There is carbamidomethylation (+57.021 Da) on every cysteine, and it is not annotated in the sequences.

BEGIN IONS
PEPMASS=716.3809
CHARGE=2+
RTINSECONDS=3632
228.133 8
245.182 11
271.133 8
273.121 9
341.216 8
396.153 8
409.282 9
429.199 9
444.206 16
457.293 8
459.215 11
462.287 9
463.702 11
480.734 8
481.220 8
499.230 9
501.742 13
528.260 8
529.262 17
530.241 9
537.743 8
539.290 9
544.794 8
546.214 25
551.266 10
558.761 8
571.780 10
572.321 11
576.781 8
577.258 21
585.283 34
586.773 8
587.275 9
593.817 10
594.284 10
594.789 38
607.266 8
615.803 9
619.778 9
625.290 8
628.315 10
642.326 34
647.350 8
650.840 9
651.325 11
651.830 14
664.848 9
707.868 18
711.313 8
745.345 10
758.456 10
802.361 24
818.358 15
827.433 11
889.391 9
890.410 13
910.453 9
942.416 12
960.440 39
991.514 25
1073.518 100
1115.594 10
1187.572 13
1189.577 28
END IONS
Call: ASGTNDKAGSALNLL, 99%
Molecular formula: C59H102N18O23
Calculated monoisotopic mass: 1430.7365 Da
Precursor error: +7.5 ppm
Backbone bonds with an ion: 10 of 14
Neutral mass: 1430.747 Da
Specificity: one end was not made by the enzyme
Peak annotations: 245.182 y2, 758.456 y8, 1115.594 y11, 546.214 b6, 745.345 b8, 802.361 b9, 889.391 b10, 960.440 b11, 1073.518 b12, 1187.572 b13, 594.284 b13++, 650.840 b14++, 341.216 y3-H2O, 942.416 b11-H2O, 528.260 b12-H2O++, 585.283 b13-H2O++, 642.326 b14-NH3++, 707.868 precursor-NH3++, 228.133 internal-LN, 459.215 internal-TNDK

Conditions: The sample was taken from Flavobacterium johnsoniae. Digestion protease: trypsin. Spectra from timsTOF Pro.